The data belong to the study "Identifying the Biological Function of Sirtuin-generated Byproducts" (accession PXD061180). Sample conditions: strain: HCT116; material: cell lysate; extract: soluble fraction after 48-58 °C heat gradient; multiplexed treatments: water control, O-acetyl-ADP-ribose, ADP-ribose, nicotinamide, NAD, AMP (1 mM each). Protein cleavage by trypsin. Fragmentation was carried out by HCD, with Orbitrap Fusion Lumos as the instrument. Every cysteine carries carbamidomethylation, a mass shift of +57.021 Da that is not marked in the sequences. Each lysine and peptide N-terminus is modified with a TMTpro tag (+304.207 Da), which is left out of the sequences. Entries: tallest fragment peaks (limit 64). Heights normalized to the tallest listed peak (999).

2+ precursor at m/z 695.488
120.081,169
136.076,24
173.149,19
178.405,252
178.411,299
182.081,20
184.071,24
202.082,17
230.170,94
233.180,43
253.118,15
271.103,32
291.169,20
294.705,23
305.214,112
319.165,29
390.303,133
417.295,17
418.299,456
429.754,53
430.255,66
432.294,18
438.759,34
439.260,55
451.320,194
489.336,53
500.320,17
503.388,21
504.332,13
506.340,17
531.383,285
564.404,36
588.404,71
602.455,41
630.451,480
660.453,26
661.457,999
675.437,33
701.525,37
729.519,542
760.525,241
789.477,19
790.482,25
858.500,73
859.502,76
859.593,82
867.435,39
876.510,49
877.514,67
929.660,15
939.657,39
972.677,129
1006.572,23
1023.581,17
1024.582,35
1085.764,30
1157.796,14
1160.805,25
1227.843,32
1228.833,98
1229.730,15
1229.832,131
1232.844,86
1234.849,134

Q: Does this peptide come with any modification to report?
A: No, none to report.

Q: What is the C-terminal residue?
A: K, lysine.

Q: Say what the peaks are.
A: 451.320 y1 +K; 564.404 y2 +L; 661.457 y3 +P; 760.525 y4 +V; 859.593 y5 +V; 972.677 y6 +I; 418.299 b1 +I; 531.383 b2 +I; 630.451 b3 +V; 729.519 b4 +V; 939.657 b6 +PL; 390.303 a1; 503.388 a2; 602.455 a3; 701.525 a4; 305.214 cleaved tag

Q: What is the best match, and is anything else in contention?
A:
1) IIVVPLK	0.99

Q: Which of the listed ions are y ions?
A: y1, y2, y3, y4, y5 and y6.

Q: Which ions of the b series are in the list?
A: b1, b2, b3, b4 and b6.

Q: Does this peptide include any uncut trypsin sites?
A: Missed cleavages: none.

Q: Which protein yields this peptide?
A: Kinesin-like protein KIF13A (KIF13A, Q9H1H9), residues 1664 to 1670.